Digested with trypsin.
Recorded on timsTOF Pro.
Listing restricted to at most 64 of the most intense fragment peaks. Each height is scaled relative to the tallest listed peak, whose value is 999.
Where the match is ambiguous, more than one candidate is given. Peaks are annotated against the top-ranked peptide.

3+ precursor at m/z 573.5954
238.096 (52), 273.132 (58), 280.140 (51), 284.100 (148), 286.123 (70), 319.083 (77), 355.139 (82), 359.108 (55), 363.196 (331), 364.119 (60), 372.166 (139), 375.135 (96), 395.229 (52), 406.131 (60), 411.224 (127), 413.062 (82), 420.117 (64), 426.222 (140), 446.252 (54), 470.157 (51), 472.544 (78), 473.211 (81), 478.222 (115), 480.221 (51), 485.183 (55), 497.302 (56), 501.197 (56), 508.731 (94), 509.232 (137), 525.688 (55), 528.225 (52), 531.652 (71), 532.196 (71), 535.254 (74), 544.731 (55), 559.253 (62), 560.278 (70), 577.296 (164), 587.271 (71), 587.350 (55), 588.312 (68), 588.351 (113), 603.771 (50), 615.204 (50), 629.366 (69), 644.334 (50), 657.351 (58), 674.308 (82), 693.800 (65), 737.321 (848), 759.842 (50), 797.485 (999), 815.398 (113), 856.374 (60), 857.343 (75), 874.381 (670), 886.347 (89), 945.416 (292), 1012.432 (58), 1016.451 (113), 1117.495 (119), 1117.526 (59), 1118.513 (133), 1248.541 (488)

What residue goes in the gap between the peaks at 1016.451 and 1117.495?
The distance between the peaks is 101.044, which fits the residue mass of threonine (T), 101.048.

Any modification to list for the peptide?
Yes, record carbamidomethylation on C10.

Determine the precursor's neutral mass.
Evaluating 3 × (m/z − 1.00728) gives 1717.764 Da.

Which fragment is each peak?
{"280.140": "y5-H2O^2+", "355.139": "b3-NH3", "363.196": "y3", "372.166": "b3", "473.211": "y8^2+", "478.222": "y4", "508.731": "y9^2+", "559.253": "y10^2+", "577.296": "y5", "674.308": "y12^2+", "737.321": "y6", "856.374": "y7-H2O", "874.381": "y7", "945.416": "y8", "1016.451": "y9", "1117.495": "y10", "1248.541": "y11"}

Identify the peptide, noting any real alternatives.
* ANWVMTAAHC[+57.0215]VDTSR 0.99

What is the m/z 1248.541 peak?
The ion y11 gives the peak at m/z 1248.541; it corresponds to the last 11 residues (MTAAHCVDTSR), charge 1+.